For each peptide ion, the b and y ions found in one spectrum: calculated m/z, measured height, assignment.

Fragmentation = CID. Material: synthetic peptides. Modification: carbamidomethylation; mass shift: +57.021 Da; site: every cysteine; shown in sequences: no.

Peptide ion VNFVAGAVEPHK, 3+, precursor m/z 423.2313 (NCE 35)
142.589 1% [y2(2+)]
147.113 1% [y1]
191.116 1% [y3(2+)]
214.119 21% [b2]
255.637 1% [y4(2+)]
284.172 1% [y2]
305.171 1% [y5(2+)]
340.690 1% [y6(2+)]
361.187 7% [b3]
369.201 6% [y7(2+)]
381.224 3% [y3]
404.719 46% [y8(2+)]
454.253 30% [y9(2+)]
460.255 1% [b4]
510.267 3% [y4]
527.788 100% [y10(2+)]
531.293 1% [b5]
561.291 1% [b11(2+)]
584.809 35% [y11(2+)]
588.314 1% [b6]
609.336 3% [y5]
659.351 2% [b7]
680.373 1% [y6]
737.394 3% [y7]
758.420 1% [b8]
808.431 5% [y8]
887.462 1% [b9]
907.500 1% [y9]

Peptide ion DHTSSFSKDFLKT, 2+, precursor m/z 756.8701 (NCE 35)
248.160 6% [y2]
253.093 18% [b2]
338.140 1% [b6(2+)]
354.141 7% [b3]
361.245 2% [y3]
376.221 1% [y6(2+)]
441.173 2% [b4]
445.704 1% [b8(2+)]
493.271 1% [y8(2+)]
503.217 2% [b9(2+)]
508.313 12% [y4]
528.205 3% [b5]
576.751 3% [b10(2+)]
580.303 1% [y10(2+)]
623.340 9% [y5]
630.827 11% [y11(2+)]
633.293 14% [b11(2+)]
675.273 6% [b6]
697.341 100% [b12(2+)]
699.357 97% [y12(2+)]
751.435 1% [y6]
762.305 3% [b7]
838.467 10% [y7]
890.400 8% [b8]
985.535 10% [y8]
1005.427 16% [b9]
1072.567 10% [y9]
1152.496 13% [b10]
1159.599 21% [y10]
1260.647 24% [y11]
1265.580 63% [b11]
1393.675 1% [b12]

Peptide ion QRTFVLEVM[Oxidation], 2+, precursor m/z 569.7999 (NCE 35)
166.053 19% [y1]
265.122 62% [y2]
267.145 1% [b4(2+)]
285.167 7% [b2]
373.221 1% [b6(2+)]
386.215 3% [b3]
394.164 27% [y3]
437.743 18% [b7(2+)]
487.277 33% [b8(2+)]
507.248 53% [y4]
533.283 9% [b4]
606.317 8% [y5]
632.352 58% [b5]
745.436 81% [b6]
753.385 2% [y6]
854.433 8% [y7]
874.478 86% [b7]
973.547 100% [b8]
1010.534 1% [y8]

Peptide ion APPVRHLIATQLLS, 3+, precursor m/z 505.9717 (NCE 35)
169.097 1% [b2]
219.134 3% [y2]
261.163 1% [b5(2+)]
266.150 1% [b3]
332.218 1% [y3]
365.218 1% [b4]
386.235 3% [b7(2+)]
442.777 4% [b8(2+)]
460.277 1% [y4]
478.295 6% [b9(2+)]
498.298 1% [y9(2+)]
521.319 1% [b5]
528.819 1% [b10(2+)]
561.324 1% [y5]
576.348 1% [y10(2+)]
592.849 15% [b11(2+)]
632.361 1% [y6]
649.391 100% [b12(2+)]
658.378 1% [b6]
674.409 2% [y12(2+)]
705.933 74% [b13(2+)]
745.445 1% [y7]
771.462 1% [b7]
884.547 1% [b8]

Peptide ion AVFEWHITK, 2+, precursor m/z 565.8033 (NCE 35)
171.113 4% [b2]
248.160 6% [y2]
249.655 1% [y4(2+)]
318.181 4% [b3]
342.695 1% [y5(2+)]
361.245 7% [y3]
407.216 1% [y6(2+)]
442.227 1% [b7(2+)]
447.224 4% [b4]
480.751 100% [y7(2+)]
498.303 13% [y4]
530.285 5% [y8(2+)]
633.303 3% [b5]
684.383 24% [y5]
770.362 6% [b6]
813.425 14% [y6]
883.446 11% [b7]
960.494 39% [y7]
984.494 6% [b8]
1059.562 1% [y8]

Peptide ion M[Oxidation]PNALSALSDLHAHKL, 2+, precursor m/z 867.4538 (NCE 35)
260.197 6% [y2]
359.138 3% [b3]
397.256 8% [y3]
430.175 6% [b4]
468.293 16% [y4]
517.293 4% [y9(2+)]
543.260 19% [b5]
552.812 10% [y10(2+)]
596.328 2% [y11(2+)]
605.352 16% [y5]
630.292 8% [b6]
633.811 1% [b12(2+)]
652.870 7% [y12(2+)]
688.388 5% [y13(2+)]
701.329 8% [b7]
718.436 70% [y6]
737.859 24% [b14(2+)]
745.410 47% [y14(2+)]
801.906 100% [b15(2+)]
814.413 64% [b8]
833.463 17% [y7]
901.445 2% [b9]
920.495 29% [y8]
1016.472 18% [b10]
1033.579 23% [y9]
1104.616 23% [y10]
1129.556 7% [b11]
1191.648 50% [y11]
1266.615 15% [b12]
1304.732 16% [y12]
1337.652 16% [b13]
1375.769 13% [y13]
1474.711 21% [b14]
1489.812 3% [y14]
1586.865 1% [y15]
1602.806 1% [b15]

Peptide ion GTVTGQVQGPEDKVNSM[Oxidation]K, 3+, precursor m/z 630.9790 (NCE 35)
258.145 1% [b3]
294.148 1% [y2]
359.193 6% [b4]
361.697 1% [y6(2+)]
381.180 1% [y3]
416.214 1% [b5]
419.210 1% [y7(2+)]
495.223 1% [y4]
532.258 4% [y9(2+)]
544.273 1% [b6]
560.769 11% [y10(2+)]
594.292 1% [y5]
624.798 2% [y11(2+)]
643.341 1% [b7]
649.323 1% [b13(2+)]
674.332 7% [y12(2+)]
698.857 1% [b14(2+)]
722.387 1% [y6]
738.362 10% [y13(2+)]
766.872 72% [y14(2+)]
771.400 3% [b8]
799.394 1% [b16(2+)]
817.396 100% [y15(2+)]
828.421 1% [b9]
837.413 1% [y7]
866.930 30% [y16(2+)]
872.912 1% [b17(2+)]
917.454 1% [y17(2+)]
966.456 1% [y8]
1054.516 1% [b11]
1063.509 1% [y9]
1120.530 1% [y10]
1169.543 1% [b12]
1248.589 1% [y11]

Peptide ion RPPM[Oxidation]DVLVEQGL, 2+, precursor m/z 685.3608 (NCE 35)
254.161 3% [b2]
317.182 12% [y3]
351.214 1% [b3]
413.218 2% [b7(2+)]
446.225 14% [y4]
462.752 14% [b8(2+)]
498.249 2% [b4]
527.273 46% [b9(2+)]
545.293 12% [y5]
591.303 77% [b10(2+)]
613.276 4% [b5]
619.814 100% [b11(2+)]
658.377 14% [y6]
712.345 21% [b6]
757.445 2% [y7]
825.429 36% [b7]
872.472 1% [y8]
924.497 99% [b8]
1019.508 1% [y9]
1053.540 40% [b9]
1116.561 3% [y10]
1181.598 5% [b10]
1213.613 1% [y11]
1238.620 1% [b11]